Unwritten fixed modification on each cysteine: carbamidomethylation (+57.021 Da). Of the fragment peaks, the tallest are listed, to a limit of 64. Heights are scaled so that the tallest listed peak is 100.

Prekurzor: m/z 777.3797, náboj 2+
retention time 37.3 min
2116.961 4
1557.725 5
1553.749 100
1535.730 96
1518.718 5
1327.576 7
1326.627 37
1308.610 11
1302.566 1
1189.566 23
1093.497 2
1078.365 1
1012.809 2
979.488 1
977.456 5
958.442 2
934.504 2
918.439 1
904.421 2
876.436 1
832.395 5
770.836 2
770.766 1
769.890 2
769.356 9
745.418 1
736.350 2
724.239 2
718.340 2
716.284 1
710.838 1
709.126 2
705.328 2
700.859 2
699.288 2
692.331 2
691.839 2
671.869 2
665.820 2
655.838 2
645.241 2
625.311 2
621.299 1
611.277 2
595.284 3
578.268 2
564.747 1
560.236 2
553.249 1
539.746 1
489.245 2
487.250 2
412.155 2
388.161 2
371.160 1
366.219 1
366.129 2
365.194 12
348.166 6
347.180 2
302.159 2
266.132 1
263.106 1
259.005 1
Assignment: QVHPDTGISNQAMR
Confidence: high, 90%
Modifications: none | Monoisotopic mass: 1552.7416 Da | Error: +2.1 ppm | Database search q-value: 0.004 | Species: Schizosaccharomyces pombe | Precursor neutral mass: 1552.745 Da
Marked peaks:
347.180  b3-H2O
348.166  b3-NH3
365.194  b3
371.160  PDTG internal
489.245  y9^2
595.284  y11^2
876.436  y8
918.439  b9-NH3
1189.566  y11
1308.610  y12-H2O
1326.627  y12
1553.749  p

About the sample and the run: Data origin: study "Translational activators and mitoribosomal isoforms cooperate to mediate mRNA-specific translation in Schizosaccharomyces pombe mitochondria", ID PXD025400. The sample comes from Schizosaccharomyces pombe 927. Recorded for this sample: material: mitochondria; extract: anti-cMyc immunoprecipitate. The proteins underwent trypsin digestion. Recorded on timsTOF Pro.